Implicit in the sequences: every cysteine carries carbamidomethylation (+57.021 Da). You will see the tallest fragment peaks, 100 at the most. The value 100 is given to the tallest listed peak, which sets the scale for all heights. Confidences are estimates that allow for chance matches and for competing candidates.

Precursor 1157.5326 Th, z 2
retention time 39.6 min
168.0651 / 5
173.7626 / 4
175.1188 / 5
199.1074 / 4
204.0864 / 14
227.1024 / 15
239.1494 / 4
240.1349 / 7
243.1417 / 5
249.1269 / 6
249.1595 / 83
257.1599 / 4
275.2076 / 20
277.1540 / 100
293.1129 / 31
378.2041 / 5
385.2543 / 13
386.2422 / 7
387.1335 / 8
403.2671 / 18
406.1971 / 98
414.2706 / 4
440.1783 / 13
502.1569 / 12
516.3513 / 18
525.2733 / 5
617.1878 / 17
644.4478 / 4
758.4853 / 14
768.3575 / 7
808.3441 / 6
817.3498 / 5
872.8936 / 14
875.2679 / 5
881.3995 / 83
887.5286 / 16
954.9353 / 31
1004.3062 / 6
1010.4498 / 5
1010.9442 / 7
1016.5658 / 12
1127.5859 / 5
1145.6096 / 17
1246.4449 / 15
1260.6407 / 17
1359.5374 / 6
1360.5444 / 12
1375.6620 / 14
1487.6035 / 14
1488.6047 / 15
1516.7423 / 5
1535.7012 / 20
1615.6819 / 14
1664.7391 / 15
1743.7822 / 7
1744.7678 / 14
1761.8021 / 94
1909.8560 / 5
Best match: IYEFPECDDEEENKIQKK, 99%
Mods: only the fixed ones | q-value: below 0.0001 | From protein: Septin-7 (DPMN_193082, A0A9D3Y618) | Order not fixed by the main ion series: I1-Y2
Fragment ions: {"277.1540": "b2", "406.1971": "b3", "1761.8021": "y14", "881.3995": "y14++", "249.1595": "a2", "954.9353": "y15++", "293.1129": "internal YE", "1535.7012": "y12", "275.2076": "y2", "403.2671": "y3", "516.3513": "y4", "1145.6096": "y9", "1260.6407": "y10", "617.1878": "internal PECDD", "887.5286": "y7", "1664.7391": "y13", "227.1024": "internal PE", "1744.7678": "y14-NH3", "758.4853": "y6", "1375.6620": "y11", "872.8936": "y14-NH3++", "440.1783": "internal YEF", "385.2543": "y3-H2O", "502.1569": "internal PECD", "1016.5658": "y8", "387.1335": "internal PEC", "1010.9442": "y16-NH3++", "768.3575": "y12++", "386.2422": "y3-NH3", "1743.7822": "y14-H2O", "378.2041": "a3", "1010.4498": "y16-H2O++", "257.1599": "internal QK", "644.4478": "y5", "199.1074": "internal PE-CO"}

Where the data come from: The biological material was derived from Dreissena polymorpha. Digestion protease: trypsin. MS used: Q Exactive.